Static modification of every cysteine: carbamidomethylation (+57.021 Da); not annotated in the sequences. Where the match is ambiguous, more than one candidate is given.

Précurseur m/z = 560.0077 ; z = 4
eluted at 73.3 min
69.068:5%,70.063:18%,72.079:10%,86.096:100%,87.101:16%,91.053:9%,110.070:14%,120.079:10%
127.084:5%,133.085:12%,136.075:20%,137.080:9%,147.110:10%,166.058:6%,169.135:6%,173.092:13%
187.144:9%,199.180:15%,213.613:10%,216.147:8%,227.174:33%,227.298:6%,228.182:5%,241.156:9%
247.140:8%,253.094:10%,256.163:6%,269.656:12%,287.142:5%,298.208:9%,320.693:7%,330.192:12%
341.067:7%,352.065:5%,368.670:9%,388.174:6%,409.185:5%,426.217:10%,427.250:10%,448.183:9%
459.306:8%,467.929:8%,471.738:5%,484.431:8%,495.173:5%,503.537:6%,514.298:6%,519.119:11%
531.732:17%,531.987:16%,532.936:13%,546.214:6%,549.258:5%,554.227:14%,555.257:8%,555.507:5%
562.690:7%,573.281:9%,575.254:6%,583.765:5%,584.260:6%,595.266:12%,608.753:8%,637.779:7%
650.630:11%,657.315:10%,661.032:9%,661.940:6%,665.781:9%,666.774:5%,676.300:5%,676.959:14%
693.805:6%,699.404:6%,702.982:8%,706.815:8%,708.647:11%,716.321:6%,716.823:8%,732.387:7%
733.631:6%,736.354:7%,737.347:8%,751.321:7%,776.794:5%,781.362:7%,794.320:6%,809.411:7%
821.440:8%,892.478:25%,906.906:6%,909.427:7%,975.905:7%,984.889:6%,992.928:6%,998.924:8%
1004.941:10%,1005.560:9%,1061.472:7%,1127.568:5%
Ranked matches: unknown
Observed mass: 2236.002 Da

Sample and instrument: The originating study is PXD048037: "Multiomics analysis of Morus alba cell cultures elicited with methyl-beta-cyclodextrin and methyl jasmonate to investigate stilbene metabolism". Biological source: Morus alba. The sample: material: suspension culture cells; extract: total protein, phenol extraction, tryptic digest; time: 24 h. Digestion was done with trypsin. Instrument used: 6550 iFunnel Q-TOF LC/MS. Fragmentation used: CID.